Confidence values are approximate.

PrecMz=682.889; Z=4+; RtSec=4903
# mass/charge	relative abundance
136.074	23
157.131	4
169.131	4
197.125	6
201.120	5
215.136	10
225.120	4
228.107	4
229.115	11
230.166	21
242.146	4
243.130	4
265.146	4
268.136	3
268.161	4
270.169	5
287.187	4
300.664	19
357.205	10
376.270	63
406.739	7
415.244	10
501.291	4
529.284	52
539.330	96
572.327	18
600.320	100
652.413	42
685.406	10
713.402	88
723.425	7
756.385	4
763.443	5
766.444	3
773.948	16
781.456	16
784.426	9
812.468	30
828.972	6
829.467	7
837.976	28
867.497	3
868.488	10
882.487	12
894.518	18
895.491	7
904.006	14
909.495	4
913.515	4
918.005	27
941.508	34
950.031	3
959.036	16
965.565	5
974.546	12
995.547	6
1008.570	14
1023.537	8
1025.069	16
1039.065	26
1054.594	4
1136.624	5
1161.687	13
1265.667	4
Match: (+229.16)-GQNALVELQTQRPVALELYK(+229.16)
ID confidence: 99%
Close rivals: -
Modifications: a TMT 6/10/11-plex tag on the N-terminus and a TMT 6/10/11-plex tag on K20
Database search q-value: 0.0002
Species: Mus musculus
Neutral mass: 2727.527 Da
Stretches of unproven order: Q11-R12, P13-V14
Peak annotations:
y1: 376.270
y2: 539.330
y2^2: 270.169
y3: 652.413
y4: 781.456
y6: 965.565
y8: 1161.687
y10^2: 723.425
y11^2: 773.948
y12^2: 837.976
y13^2: 894.518
y14^2: 959.036
y15^2: 1008.570
b1: 287.187
b2: 415.244
b3: 529.284
b4: 600.320
b5: 713.402
b6: 812.468
b7: 941.508
b8: 1054.594
b12^2: 784.426
b14^2: 882.487
b15^2: 918.005
b16^2: 974.546
b17^2: 1039.065
y4-18: 763.443
y12-18^2: 828.972
y12-17^2: 829.467
y14-18^2: 950.031
b15-17^2: 909.495
a3: 501.291
a4: 572.327
a5: 685.406
a7: 913.515
internal PV-28: 169.131
internal PV: 197.125
internal VE-28: 201.120
internal EL-28: 215.136
internal EL-18: 225.120
internal VE: 229.115
internal LQ: 242.146
internal EL: 243.130
internal PVA: 268.161
imm. Y: 136.074
intact tag: 230.166

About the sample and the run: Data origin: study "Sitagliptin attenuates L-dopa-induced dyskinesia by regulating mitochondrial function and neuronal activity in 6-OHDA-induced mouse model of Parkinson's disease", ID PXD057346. Species of origin: Mus musculus. Experimental condition: run type: fraction series; material: striatum; mixed conditions: vehicle + L-dopa and sitagliptin + L-dopa; fraction: fraction 11. The digestion used trypsin. Spectra were recorded on Orbitrap Exploris 240 using HCD fragmentation.